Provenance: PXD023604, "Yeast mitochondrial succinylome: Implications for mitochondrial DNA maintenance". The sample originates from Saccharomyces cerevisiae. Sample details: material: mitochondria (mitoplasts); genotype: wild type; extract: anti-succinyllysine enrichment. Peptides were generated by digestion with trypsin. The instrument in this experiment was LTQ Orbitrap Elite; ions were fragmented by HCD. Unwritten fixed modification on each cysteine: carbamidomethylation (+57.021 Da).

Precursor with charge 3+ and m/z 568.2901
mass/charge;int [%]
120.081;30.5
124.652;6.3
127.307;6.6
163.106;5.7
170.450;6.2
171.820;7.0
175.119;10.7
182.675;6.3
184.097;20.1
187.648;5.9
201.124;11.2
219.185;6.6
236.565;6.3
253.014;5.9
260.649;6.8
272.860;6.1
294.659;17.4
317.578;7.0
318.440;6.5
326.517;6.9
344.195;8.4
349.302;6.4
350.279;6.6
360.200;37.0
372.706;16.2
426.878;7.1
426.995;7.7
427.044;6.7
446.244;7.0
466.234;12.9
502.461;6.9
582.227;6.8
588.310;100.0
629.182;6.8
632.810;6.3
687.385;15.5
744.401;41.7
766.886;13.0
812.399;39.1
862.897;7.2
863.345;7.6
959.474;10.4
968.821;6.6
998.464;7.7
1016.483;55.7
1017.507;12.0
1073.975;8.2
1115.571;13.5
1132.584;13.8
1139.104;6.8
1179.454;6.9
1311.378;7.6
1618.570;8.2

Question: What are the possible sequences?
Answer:
  AVLHFEDFGVK[Succinyl]NAR: 90%

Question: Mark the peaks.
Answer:
* 175.119 = y1
* 360.200 = y3
* 588.310 = y4
* 294.659 = y4^2
* 687.385 = y5
* 344.195 = y5^2
* 744.401 = y6
* 372.706 = y6^2
* 446.244 = y7^2
* 766.886 = y12^2
* 812.399 = b7
* 959.474 = b8
* 1016.483 = b9
* 1115.571 = b10
* 632.810 = y10-H2O^2
* 998.464 = b9-H2O
* 120.081 = imm F

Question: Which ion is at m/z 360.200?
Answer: The peak at m/z 360.200 is y3: the last 3 residues (NAR), charge 1+.

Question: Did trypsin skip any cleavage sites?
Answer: Zero.